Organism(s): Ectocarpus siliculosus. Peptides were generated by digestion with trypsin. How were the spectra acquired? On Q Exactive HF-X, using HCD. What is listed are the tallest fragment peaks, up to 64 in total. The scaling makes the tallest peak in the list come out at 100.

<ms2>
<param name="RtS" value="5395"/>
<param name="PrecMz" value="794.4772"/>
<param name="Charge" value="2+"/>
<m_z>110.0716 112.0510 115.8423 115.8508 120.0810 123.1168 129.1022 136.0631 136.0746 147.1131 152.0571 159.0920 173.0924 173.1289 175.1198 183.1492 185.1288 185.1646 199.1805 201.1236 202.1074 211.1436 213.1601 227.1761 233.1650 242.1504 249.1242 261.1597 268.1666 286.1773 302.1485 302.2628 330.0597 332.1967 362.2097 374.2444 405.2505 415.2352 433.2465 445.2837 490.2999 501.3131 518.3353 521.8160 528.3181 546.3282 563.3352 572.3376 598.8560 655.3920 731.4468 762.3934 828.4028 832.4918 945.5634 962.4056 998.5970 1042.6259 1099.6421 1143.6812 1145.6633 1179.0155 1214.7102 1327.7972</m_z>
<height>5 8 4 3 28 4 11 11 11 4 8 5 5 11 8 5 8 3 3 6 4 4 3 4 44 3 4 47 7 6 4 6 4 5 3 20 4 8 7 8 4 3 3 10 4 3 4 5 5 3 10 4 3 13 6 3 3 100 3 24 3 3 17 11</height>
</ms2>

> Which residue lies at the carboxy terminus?
Arginine [R].

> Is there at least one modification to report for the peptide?
No.

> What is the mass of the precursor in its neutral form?
Take the m/z, subtract 1.00728, multiply what remains by 2, and you get 1586.940 Da.

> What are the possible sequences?
- FILATPLTGALTTIR | 99%

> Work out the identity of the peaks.
y(10): 1042.6259
b(2): 261.1597
a(2): 233.1650
imm. F: 120.0810
y(11): 1143.6812
b(3): 374.2444
y(12): 1214.7102
y(8): 832.4918
y(13): 1327.7972
y(10)++: 521.8160
y(7): 731.4468
y(1): 175.1198
int(LA): 185.1288
b(4): 445.2837
int(LAT-H2O): 268.1666
y(9): 945.5634
int(LAT): 286.1773
int(PL-CO): 183.1492
int(AT): 173.0924
y(11)++: 572.3376
y(12)-H2O++: 598.8560
b(5)-H2O: 528.3181
y(11)-H2O++: 563.3352
int(IL): 227.1761
y(4): 490.2999
int(PL): 211.1436
int(GAL): 242.1504
y(13)-H2O++: 655.3920
int(IL-CO): 199.1805
a(5): 518.3353
b(5): 546.3282

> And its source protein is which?
Short-chain dehydrogenase (Esi_0052_0193, D8LPM3), residues 263 to 277.